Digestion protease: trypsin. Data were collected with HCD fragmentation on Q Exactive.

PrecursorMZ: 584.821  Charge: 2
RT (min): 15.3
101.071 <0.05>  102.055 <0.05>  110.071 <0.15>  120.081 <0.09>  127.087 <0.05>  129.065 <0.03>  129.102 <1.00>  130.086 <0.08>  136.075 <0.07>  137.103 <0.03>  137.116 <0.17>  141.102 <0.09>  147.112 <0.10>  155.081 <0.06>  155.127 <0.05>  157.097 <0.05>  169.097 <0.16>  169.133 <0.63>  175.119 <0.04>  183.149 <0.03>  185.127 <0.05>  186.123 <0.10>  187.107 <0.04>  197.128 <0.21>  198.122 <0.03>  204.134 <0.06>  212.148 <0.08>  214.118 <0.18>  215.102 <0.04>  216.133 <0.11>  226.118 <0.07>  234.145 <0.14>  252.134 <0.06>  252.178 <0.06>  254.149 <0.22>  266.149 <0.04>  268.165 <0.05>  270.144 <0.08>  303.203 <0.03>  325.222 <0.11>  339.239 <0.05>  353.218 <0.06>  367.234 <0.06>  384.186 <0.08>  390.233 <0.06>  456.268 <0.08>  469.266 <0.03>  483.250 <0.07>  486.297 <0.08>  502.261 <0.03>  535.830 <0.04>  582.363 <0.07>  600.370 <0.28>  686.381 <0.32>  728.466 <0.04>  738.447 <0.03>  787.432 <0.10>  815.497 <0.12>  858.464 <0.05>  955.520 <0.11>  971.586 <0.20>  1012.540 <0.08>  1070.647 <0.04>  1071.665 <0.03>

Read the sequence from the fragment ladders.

The precursor at m/z 584.821, charge 2+, has a neutral mass of 1167.627 Da.

The y ions, taken from the C-terminus, build up from water plus a proton (19.018):
y1 147.112: +128.094 = K
y2 204.134: +57.022 = G
y3 303.203: +99.069 = V
y(n) 686.381: +383.178 = a gap, left open
y(n) 787.432: +101.051 = T
y(n) 858.464: +71.032 = A
y(n) 955.520: +97.056 = P
y(n) 1012.540: +57.020 = G
From the final y ion to the whole peptide (MH+): 156.09 = V with the terminal +57.02

b ladder, starting at 1.007 for a proton, read from the N-terminus:
b1 157.097: +156.090 = V with the terminal +57.02
b2 214.118: +57.021 = G
b(n) 483.250: +269.132 = a gap, left open

These singly charged ions give only part of the sequence: (+57.02)-VGPAT(383.178 Da)VGK.

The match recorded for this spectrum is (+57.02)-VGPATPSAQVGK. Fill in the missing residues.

383.178 = PSAQ (calculated 383.180)
The whole peptide comes to 1167.625 Da, against 1167.627 measured.

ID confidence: probable
Ion assignments:
- imm Q, 101.07
- a1, 129.10
- y1-NH3, 130.09
- y1, 147.11
- b1, 157.10
- a2, 186.12
- y2-NH3, 187.11
- y2, 204.13
- b2, 214.12
- int(GPA), 226.12
- int(PAT-H2O), 252.13
- int(PAT), 270.14
- y3, 303.20
- int(PSAQ), 384.19
- b5, 483.25
- y7, 686.38
- y8, 787.43
- y9, 858.46
- y10, 955.52
- y11, 1012.54